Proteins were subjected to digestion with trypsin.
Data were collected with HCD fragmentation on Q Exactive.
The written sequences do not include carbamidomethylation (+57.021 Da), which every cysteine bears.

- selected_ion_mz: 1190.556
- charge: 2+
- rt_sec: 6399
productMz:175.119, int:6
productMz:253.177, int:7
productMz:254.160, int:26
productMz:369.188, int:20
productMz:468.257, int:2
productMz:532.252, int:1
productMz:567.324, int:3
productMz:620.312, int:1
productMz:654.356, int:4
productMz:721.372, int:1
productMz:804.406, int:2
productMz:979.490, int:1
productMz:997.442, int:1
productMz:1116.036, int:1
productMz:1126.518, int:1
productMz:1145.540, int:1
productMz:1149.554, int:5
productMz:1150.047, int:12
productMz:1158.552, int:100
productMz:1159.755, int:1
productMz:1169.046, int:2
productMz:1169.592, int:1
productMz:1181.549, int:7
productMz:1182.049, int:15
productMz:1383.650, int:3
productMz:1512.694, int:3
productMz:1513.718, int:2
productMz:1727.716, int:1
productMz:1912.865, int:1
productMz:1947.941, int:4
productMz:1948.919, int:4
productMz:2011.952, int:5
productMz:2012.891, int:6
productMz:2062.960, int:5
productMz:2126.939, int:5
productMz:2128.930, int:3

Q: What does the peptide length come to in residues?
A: A total of 22 residues.

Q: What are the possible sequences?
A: RPDVVSPGGNAFGEEM[+15.9949]TATCLR
Reliability: almost certain, 99%
Competing matches: none in contention

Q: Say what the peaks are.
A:
175.12  y_1
620.31  y_5
721.37  y_6
997.44  y_8
1912.87  y_18
2126.94  y_20
254.16  b_2
369.19  b_3
468.26  b_4
567.32  b_5
654.36  b_6
979.49  b_10
1383.65  b_14
1512.69  b_15
532.25  y_4-NH3
804.41  y_7-CH4SO
1158.55  p-CH4SO^2
1181.55  p-H2O^2
1182.05  p-NH3^2

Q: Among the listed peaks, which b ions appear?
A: b2, b3, b4, b5, b6, b10, b14 and b15.

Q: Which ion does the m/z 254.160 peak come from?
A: The peak at m/z 254.160 comes from b_2, that is, the first 2 residues (RP), charge 1+.